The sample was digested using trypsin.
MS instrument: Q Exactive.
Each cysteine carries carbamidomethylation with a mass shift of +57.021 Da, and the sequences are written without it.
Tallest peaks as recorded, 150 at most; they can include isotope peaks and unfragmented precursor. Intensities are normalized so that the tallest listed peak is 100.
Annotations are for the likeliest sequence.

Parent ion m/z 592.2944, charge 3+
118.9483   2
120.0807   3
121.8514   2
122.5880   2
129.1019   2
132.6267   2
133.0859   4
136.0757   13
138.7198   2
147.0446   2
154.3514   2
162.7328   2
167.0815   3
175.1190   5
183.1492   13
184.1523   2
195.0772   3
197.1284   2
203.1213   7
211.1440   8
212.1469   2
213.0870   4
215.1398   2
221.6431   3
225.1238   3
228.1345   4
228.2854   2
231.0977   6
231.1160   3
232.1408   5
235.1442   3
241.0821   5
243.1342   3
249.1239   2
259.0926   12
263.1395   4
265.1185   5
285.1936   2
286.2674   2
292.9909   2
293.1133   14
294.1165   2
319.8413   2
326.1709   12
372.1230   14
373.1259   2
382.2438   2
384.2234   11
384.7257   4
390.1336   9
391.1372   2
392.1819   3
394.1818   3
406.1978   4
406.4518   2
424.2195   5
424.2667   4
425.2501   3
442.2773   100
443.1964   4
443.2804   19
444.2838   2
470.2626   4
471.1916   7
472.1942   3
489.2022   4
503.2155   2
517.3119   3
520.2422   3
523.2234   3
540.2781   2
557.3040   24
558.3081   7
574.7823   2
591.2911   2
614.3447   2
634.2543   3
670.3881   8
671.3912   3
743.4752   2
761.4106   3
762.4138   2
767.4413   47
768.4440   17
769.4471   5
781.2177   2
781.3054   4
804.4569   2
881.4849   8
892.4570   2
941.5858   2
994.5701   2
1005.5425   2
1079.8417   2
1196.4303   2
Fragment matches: 175.1190 (y_1 +R) | 232.1408 (y_2 +G) | 442.2773 (y_4 +PL) | 221.6431 (y_4 2+) | 557.3040 (y_5 +D) | 670.3881 (y_6 +L) | 767.4413 (y_7 +P) | 384.2234 (y_7 2+) | 881.4849 (y_8 +N) | 994.5701 (y_9 +L) | 259.0926 (b_2 +EE) | 390.1336 (b_3 +M) | 489.2022 (b_4 +V) | 781.3054 (b_6 +YE) | 424.2667 (y_4-H2O) | 425.2501 (y_4-NH3) | 540.2781 (y_5-NH3) | 241.0821 (b_2-H2O) | 372.1230 (b_3-H2O) | 471.1916 (b_4-H2O) | 634.2543 (b_5-H2O) | 231.0977 (a_2) | 183.1492 (int. PL-CO) | 203.1213 (int. MV-CO) | 211.1440 (int. PL) | 213.0870 (int. DP) | 215.1398 (int. EL-CO) | 225.1238 (int. EL-H2O) | 228.1345 (int. LN) | 231.1160 (int. MV) | 235.1442 (int. VY-CO) | 243.1342 (int. EL) | 263.1395 (int. VY) | 265.1185 (int. YE-CO) | 293.1133 (int. YE) | 326.1709 (int. PLD) | 392.1819 (int. VYE) | 394.1818 (int. MVY) | 406.1978 (int. YEL) | 520.2422 (int. YELN) | 523.2234 (int. EMVY) | 136.0757 (imm Y) | 184.1523 (int. PL-CO isotope) | 212.1469 (int. PL isotope) | 294.1165 (int. YE isotope) | 373.1259 (b_3-H2O isotope) | 384.7257 (y_7 2+ isotope) | 391.1372 (b_3 isotope) | 443.2804 (y_4 isotope) | 444.2838 (y_4 2nd isotope) | 472.1942 (b_4-H2O isotope) | 558.3081 (y_5 isotope) | 671.3912 (y_6 isotope) | 768.4440 (y_7 isotope) | 769.4471 (y_7 2nd isotope)
Assignment: EEMVYELNPLDPLGR
Estimated probability: 99%
Modified residues: none
Mass error: +0.4 ppm
Matched intensity: 83%
Cleavages seen: 11 of 14
Neutral mass: 1773.861 Da